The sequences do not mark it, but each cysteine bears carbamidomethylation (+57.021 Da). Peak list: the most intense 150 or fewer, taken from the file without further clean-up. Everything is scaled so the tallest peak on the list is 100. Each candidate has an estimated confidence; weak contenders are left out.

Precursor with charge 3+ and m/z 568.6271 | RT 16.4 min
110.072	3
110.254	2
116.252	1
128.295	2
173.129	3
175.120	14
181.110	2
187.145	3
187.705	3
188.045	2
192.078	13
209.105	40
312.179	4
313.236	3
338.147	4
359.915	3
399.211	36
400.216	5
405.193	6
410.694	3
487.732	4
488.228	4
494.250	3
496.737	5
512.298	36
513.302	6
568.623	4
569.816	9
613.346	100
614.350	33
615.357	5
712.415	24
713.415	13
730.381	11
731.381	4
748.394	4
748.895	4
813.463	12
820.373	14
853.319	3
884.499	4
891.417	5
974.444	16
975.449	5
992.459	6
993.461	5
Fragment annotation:
613.346: y5
209.105: b2
399.211: y3
512.298: y4
614.350: y5 isotope
712.415: y6
974.444: b10-H2O
175.120: y1
820.373: b8
713.415: y6 isotope
813.463: y7
992.459: b10
513.302: y4 isotope
891.417: b9
496.737: b10^2
975.449: b10-H2O isotope
993.461: b10 isotope
400.216: y3 isotope
615.357: y5 2nd isotope
748.394: y14^2
338.147: b3
568.623: precursor^3
748.895: y14^2 isotope
884.499: y8
312.179: y2
487.732: b10-H2O^2
110.072: imm. H
494.250: b4
410.694: b8^2
181.110: a2
Candidate sequences: {"AHERPGGDATVTISHR": "almost certain"}
PTMs: none | Formula: C70H114N26O24 | Theoretical neutral mass: 1702.8499 Da | Precursor error: +5.6 ppm | Matched intensity: 85% | Bonds covered: 11 of 15 | Protein match: Bifunctional methylenetetrahydrofolate dehydrogenase/cyclohydrolase, mitochondrial (MTHFD2, P13995) | Residues the ladder does not order: A1-H2, P5-D8

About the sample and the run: Biological source: Homo sapiens. Fragmentation = HCD.